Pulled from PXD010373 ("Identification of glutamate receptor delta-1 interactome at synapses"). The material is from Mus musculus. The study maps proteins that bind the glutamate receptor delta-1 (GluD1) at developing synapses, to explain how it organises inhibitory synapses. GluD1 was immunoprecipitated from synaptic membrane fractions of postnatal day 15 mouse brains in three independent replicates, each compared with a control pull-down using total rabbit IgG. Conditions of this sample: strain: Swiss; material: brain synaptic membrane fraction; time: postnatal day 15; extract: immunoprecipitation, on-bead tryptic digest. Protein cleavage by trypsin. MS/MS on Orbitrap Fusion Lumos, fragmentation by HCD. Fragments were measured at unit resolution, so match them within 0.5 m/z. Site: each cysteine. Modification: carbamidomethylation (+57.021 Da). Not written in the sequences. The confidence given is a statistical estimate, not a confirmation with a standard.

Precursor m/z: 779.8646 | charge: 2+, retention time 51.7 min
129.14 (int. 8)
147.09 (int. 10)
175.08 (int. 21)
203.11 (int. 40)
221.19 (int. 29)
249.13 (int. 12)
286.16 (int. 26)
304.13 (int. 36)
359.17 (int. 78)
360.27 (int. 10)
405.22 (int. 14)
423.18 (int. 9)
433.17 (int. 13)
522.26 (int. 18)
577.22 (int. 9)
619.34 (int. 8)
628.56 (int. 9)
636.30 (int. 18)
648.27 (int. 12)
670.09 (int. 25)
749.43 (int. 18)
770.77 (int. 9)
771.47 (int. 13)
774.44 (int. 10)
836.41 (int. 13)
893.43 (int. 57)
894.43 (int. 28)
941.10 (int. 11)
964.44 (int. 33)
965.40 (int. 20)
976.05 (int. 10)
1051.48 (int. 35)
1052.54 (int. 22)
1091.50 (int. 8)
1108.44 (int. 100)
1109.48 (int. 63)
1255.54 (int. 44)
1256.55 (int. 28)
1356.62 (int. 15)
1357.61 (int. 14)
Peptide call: MATFGSAGSINYPDK, probability 99%
Molecular formula: C68H103N17O23S | Precursor error: +0.8 ppm | Share of listed intensity explained: 87% | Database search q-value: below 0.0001 | Source protein: SLIT-ROBO Rho GTPase-activating protein 3 (Srgap3, Q812A2) | Stretches of unproven order: M1-A2, P13-D14
Identified fragments:
  129.14 y1-H2O
  147.09 y1
  175.08 a2
  203.11 b2
  286.16 b3-H2O
  304.13 b3
  359.17 y3
  360.27 y3 isotope
  423.18 a4
  433.17 b4-H2O
  522.26 y4
  577.22 b6-H2O
  619.34 y5-NH3 or y12-H2O 2+
  628.56 y12 2+
  636.30 y5
  648.27 b7-H2O
  749.43 y6
  770.77 precursor-H2O 2+
  836.41 y7
  893.43 y8
  894.43 y8 isotope
  964.44 y9
  965.40 y9 isotope
  1051.48 y10
  1052.54 y10 isotope
  1091.50 y11-NH3
  1108.44 y11
  1109.48 y11 isotope
  1255.54 y12
  1256.55 y12 isotope
  1356.62 y13
  1357.61 y13 isotope